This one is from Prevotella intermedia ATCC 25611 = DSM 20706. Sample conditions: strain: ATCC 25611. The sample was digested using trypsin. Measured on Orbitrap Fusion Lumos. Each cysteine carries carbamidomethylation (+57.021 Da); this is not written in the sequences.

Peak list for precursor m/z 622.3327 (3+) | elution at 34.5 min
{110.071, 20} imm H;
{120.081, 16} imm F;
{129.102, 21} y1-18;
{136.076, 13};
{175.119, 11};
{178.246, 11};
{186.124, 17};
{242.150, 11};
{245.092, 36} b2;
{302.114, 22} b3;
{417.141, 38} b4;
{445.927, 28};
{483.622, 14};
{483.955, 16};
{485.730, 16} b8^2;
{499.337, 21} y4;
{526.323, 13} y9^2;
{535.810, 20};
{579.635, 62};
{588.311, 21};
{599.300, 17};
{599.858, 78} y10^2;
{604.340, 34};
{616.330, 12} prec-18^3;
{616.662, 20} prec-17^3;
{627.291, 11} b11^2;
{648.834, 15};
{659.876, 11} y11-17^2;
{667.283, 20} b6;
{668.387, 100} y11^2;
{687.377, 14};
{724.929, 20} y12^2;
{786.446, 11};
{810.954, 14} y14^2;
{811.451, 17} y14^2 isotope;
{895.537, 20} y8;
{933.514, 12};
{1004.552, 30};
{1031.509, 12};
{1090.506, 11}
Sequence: FN(-nh3)GDIHFRPGEIPVRK
Confidence: moderate
Neutral mass: 1863.976 Da